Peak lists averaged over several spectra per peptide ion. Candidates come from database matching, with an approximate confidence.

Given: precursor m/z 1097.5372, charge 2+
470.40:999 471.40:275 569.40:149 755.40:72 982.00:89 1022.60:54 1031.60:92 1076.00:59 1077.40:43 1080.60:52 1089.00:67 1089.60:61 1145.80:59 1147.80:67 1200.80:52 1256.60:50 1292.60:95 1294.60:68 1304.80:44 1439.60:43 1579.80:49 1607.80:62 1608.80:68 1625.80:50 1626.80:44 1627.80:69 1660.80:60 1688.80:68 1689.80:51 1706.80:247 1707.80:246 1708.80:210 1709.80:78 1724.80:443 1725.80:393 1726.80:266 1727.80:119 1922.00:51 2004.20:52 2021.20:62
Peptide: TLWTIM[Oxidation]EGTDQM[Oxidation]WVPVVR
Chance of being right: 90%
Molecular formula: C98H152N24O29S2
Backbone bonds with an ion: 5 of 17
Peak assignments:
470.40	y4
471.40	y4 isotope
569.40	y5
755.40	y6
1031.60	b9-H2O
1292.60	b11
1439.60	b12
1579.80	y13
1607.80	b13-H2O
1608.80	b13-NH3
1625.80	b13
1626.80	b13 isotope
1706.80	b14-H2O
1724.80	b14
1725.80	b14 isotope

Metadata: The sample comes from Danio rerio. Ion dissociation was performed by CID. Expect fragment mass errors of up to 0.5 m/z.